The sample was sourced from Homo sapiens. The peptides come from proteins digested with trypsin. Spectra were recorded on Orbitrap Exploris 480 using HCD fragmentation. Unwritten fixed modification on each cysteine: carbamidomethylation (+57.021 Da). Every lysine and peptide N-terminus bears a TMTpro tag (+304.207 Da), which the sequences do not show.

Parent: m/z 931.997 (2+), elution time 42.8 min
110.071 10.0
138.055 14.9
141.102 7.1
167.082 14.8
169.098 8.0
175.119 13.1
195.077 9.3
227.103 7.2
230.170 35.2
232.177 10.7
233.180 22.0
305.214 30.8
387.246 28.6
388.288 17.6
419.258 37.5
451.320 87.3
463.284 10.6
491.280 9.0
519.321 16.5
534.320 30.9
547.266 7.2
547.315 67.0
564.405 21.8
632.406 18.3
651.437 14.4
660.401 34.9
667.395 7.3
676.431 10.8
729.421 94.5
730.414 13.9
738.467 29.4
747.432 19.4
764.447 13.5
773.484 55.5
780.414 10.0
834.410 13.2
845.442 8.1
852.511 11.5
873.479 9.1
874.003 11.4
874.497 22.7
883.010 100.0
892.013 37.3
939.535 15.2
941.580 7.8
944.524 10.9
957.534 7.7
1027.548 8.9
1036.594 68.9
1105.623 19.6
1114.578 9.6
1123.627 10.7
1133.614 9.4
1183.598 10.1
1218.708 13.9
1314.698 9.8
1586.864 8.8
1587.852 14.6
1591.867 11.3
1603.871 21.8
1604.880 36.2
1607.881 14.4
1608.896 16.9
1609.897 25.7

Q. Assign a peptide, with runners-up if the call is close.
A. NQIS(ph)PSNSSLK - 95%

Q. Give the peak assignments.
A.
m/z 883.010: prec-H3PO4^2
m/z 729.421: b4-H3PO4
m/z 451.320: y1
m/z 1036.594: y7
m/z 547.315: b2
m/z 419.258: b1
m/z 660.401: b3
m/z 305.214: whole tag
m/z 738.467: y4
m/z 564.405: y2
m/z 1105.623: y8-H3PO4
m/z 632.406: a3
m/z 519.321: a2
m/z 939.535: y6
m/z 651.437: y3
m/z 1218.708: y9-H3PO4
m/z 852.511: y5
m/z 1314.698: b10-H3PO4
m/z 1114.578: b8-H3PO4
m/z 1027.548: b7-H3PO4

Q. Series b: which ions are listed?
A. b1, b2 and b3.

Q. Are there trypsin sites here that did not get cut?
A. None present.

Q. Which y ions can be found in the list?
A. y1, y2, y3, y4, y5, y6 and y7.